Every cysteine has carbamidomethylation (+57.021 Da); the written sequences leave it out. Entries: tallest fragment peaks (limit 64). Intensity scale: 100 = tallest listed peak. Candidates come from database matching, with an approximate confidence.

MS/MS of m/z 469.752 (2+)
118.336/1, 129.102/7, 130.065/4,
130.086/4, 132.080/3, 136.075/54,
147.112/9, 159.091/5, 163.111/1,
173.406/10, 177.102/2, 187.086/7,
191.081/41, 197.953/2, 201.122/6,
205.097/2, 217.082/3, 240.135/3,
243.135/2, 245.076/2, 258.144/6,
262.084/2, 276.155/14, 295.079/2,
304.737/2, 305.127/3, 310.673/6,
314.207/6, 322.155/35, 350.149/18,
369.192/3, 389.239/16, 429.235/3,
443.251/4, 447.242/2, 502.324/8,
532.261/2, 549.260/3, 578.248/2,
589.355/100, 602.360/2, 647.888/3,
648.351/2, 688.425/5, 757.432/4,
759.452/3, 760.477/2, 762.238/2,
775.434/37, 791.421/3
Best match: YWSIIEK (prob. 99%)
Molecular formula: C46H67N9O12; Calculated mass: 937.4909 Da; Share of listed intensity explained: 71%; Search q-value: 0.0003
Assigned peaks: 147.11 = y1 +K, 276.16 = y2 +E, 389.24 = y3 +I, 502.32 = y4 +I, 589.36 = y5 +S, 775.43 = y6 +W, 350.15 = b2 +YW, 129.10 = y1-18, 130.09 = y1-17, 258.14 = y2-18, 532.26 = b4-18, 322.16 = a2, 201.12 = internal SI, 243.14 = internal IE, 314.21 = internal SII, 443.25 = internal SIIE, 136.08 = Imm-Y, 159.09 = Imm-W

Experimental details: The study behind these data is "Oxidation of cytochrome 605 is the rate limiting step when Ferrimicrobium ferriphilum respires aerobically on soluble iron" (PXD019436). The sample derives from Ferrimicrobium acidiphilum DSM 19497. Sample conditions: strain: DSM 19497; material: cells. Enzymatic digestion was performed using trypsin. Tandem mass spectra were obtained on Orbitrap Fusion by means of HCD fragmentation.